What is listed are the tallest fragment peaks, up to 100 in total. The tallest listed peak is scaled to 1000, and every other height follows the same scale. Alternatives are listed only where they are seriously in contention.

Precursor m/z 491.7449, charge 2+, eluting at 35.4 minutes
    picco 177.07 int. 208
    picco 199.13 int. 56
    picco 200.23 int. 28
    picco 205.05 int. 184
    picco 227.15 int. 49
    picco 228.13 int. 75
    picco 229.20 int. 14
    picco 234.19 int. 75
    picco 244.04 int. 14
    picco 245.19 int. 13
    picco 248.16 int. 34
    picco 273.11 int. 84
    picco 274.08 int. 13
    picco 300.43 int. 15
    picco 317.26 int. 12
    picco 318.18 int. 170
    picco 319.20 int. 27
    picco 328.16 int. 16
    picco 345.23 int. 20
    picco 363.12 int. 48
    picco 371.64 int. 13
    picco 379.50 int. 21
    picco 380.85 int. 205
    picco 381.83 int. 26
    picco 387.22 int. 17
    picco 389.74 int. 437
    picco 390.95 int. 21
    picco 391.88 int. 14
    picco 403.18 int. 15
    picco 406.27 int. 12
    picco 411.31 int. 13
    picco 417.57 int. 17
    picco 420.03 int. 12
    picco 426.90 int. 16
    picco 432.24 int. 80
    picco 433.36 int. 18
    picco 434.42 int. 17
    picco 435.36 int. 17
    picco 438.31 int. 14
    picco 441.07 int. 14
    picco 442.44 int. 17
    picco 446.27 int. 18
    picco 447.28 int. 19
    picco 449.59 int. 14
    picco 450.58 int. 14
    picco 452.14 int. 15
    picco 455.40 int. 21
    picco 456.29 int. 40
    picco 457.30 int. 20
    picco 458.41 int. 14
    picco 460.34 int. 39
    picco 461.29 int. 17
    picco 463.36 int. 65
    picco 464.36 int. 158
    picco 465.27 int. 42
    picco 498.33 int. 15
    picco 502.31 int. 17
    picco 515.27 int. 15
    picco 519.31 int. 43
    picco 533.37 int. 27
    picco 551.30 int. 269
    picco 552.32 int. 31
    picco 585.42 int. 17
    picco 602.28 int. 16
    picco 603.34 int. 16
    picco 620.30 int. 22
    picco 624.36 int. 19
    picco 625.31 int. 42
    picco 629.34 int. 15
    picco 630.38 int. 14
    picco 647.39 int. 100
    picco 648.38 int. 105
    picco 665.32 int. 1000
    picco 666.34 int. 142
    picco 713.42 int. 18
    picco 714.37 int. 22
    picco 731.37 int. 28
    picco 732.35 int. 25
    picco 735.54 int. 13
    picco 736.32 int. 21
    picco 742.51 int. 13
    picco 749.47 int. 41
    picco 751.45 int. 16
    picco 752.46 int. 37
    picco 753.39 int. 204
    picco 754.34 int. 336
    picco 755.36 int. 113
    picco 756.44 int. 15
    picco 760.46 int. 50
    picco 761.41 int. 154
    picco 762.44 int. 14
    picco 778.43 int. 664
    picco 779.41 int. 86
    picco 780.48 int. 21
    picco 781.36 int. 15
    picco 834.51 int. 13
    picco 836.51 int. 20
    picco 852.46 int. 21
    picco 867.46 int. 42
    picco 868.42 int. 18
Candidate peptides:
1. GFINSTESK	confident, 99%
Modifications: none; Formula: C42H67N11O16; Calculated mass: 981.4767 Da; Precursor error: -1.5 ppm; Explained intensity: 68%; Bonds covered: 7 of 8; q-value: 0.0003; Source protein: PDxFFG protein (mhp165, Q601N7); Residues: 847-855; Species: Mesomycoplasma hyopneumoniae; Neutral mass: 981.475 Da; Order not shown by the fragments: S8-K9
Interpreted peaks: a2+ (177.07); b2+ (205.05); y2+ (234.19); b3+ (318.18); y3-H2O+ (345.23); y3+ (363.12); y7-H2O++ (380.85); y7++ (389.74); b4+ (432.24); b4+ isotope (433.36); y8++ (463.36); y4+ (464.36); y4+ isotope (465.27); b5+ (519.31); y5-H2O+ (533.37); y5+ (551.30); y5+ isotope (552.32); b6+ (620.30); y6-H2O+ (647.39); y6-NH3+ (648.38); y6+ (665.32); y6+ isotope (666.34); b7-H2O+ (731.37); b7+ (749.47); y7-H2O+ (760.46); y7-NH3+ (761.41); y7-NH3+ isotope (762.44); y7+ (778.43); y7+ isotope (779.41)

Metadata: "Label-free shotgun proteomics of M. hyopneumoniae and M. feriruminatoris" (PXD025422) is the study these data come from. Species in the dataset: Mesomycoplasma hyopneumoniae 232 and Mycoplasma feriruminatoris. Conditions of this sample: strain: 232; material: cells; medium: Hayflick medium without glucose with 0.5% sodium pyruvate; time: 48 h growth. Digestion protease: trypsin. The mass spectrometer used was LTQ Orbitrap Velos, with CID as the fragmentation method. Expect fragment mass errors of up to 0.5 m/z.